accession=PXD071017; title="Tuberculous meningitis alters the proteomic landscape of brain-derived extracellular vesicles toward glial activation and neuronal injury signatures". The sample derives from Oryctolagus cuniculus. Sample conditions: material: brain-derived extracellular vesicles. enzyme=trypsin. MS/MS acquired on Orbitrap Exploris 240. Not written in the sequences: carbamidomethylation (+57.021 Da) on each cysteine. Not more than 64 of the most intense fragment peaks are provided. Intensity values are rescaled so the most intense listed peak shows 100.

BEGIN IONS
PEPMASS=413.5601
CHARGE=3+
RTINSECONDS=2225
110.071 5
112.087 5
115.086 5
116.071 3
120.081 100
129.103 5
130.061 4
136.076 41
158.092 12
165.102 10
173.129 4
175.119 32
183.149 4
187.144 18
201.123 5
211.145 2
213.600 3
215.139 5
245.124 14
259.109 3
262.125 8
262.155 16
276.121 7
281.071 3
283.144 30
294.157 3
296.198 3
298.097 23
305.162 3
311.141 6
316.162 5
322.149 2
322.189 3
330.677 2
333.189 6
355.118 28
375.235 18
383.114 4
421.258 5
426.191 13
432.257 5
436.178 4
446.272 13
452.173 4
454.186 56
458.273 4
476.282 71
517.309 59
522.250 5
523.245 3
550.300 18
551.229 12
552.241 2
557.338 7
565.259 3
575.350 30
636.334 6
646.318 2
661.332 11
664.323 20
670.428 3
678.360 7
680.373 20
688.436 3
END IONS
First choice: CHGVPLVTISR (confidence 99%)
Mods: only the fixed ones | Elemental formula: C53H91N17O15S | Theoretical neutral mass: 1237.6601 Da | Precursor error: -1.3 ppm | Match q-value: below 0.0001 | Measured neutral mass: 1237.658 Da | Order taken from the database: C1-H2, I9-S10
Peak assignments: 476.282 -> y4; 454.186 -> b4; 175.119 -> y1; 575.350 -> y5; 355.118 -> b3; 298.097 -> b2; 664.323 -> b6; 375.235 -> y3; 187.144 -> internal TI-CO; 245.124 -> y2-NH3; 426.191 -> a4; 158.092 -> y1-NH3; 557.338 -> y5-H2O; 276.121 -> b5 2+; 201.123 -> internal VT; 112.087 -> immonium R-NH3; 215.139 -> internal TI; 110.071 -> immonium H; 458.273 -> y4-H2O; 173.129 -> internal VT-CO; 183.149 -> internal PL-CO; 436.178 -> b4-H2O; 688.436 -> y6; 294.157 -> internal HGV; 670.428 -> y6-H2O; 211.145 -> internal PL; 646.318 -> b6-H2O
Likely interfering peptide: FYALSAR, 2+, precursor 414.22. Ions: 311.141 -> b2; 333.189 -> y3; 446.272 -> y4; 517.309 -> y5; 680.373 -> y6